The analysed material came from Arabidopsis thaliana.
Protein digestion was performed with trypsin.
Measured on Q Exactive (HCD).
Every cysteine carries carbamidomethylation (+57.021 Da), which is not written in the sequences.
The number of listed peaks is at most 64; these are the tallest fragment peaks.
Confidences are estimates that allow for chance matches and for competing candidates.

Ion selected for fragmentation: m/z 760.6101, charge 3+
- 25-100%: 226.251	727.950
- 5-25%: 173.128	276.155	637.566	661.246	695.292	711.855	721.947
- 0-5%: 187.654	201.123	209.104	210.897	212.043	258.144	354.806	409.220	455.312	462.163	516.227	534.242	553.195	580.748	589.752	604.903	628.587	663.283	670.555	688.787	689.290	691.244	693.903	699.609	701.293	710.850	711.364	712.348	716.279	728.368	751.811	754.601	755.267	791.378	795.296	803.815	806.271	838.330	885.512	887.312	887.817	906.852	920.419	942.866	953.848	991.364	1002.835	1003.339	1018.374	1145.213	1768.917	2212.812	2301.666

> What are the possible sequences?
SLAHS[Phospho]DDES[Phospho]EEEKEEEEK
Assignment confidence: high, 99%

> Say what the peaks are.
173.128 (a2+) | 201.123 (b2+) | 209.104 (internal-AH) | 258.144 (y2-H2O+) | 276.155 (y2+) | 409.220 (b4+) | 516.227 (y4-H2O+) | 534.242 (y4+) | 580.748 (y9-H2O++) | 589.752 (y9++) | 663.283 (y5+) | 688.787 (y11-H3PO4++) | 689.290 (y11-H3PO4++ isotope) | 691.244 (b6+) | 693.903 (y16+++) | 727.950 (precursor-H3PO4+++) | 754.601 (precursor-H2O+++) | 791.378 (y6+) | 795.296 (y12++) | 803.815 (y13-H3PO4++) | 806.271 (b7+) | 887.312 (y14-H3PO4++) | 887.817 (y14-H3PO4++ isotope) | 920.419 (y7+) | 953.848 (b16-H3PO4++) | 991.364 (y16-H3PO4++) | 1002.835 (b16++) | 1003.339 (b16++ isotope) | 1018.374 (b17-H3PO4++)